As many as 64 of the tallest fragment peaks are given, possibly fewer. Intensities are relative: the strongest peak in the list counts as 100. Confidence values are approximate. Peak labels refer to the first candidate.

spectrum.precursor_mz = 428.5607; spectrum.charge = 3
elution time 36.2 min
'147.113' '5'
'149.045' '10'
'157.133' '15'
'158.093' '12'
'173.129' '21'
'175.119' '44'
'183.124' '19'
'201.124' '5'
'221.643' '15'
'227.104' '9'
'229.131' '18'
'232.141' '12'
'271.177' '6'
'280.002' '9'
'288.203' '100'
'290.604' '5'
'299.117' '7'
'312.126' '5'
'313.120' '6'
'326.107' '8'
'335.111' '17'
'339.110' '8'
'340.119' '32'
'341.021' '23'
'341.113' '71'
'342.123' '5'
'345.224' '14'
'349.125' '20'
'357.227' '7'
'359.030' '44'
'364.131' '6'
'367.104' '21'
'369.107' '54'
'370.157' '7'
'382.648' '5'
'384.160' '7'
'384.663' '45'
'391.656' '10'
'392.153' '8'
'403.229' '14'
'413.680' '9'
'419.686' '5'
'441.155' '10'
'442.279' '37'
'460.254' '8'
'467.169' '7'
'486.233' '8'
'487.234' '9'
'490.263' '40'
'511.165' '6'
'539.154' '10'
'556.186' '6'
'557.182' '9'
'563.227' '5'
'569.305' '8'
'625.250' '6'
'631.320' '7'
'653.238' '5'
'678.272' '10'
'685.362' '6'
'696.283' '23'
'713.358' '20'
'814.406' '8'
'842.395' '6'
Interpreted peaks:
- 175.119: y1
- 232.141: y2
- 345.224: y3
- 442.279: y4
- 221.643: y4^2+
- 201.124: b2
- 357.227: b3
- 569.305: b5
- 713.358: b7
- 842.395: b8
- 158.093: y1-NH3
- 173.129: a2
- 685.362: a7
- 814.406: a8
Sequence: TVRPDSGEPLGR [confident, 99%]
Chemical formula: C53H90N18O19
Precursor mass error: -2.1 ppm
Cleavages seen: 8 of 11
Precursor neutral mass: 1282.660 Da
Specificity: one end was not made by the enzyme

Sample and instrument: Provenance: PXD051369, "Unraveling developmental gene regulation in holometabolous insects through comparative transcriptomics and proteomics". This sample is of Bombyx mori origin. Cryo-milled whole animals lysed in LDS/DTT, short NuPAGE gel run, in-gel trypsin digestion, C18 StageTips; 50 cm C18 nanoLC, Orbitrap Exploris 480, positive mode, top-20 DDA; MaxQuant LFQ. Recorded for this sample: material: whole animal; time: egg, freshly laid (white); stage: egg. The proteins were cleaved with trypsin. The measurements used Orbitrap Exploris 480 as the mass spectrometer and HCD for fragmentation.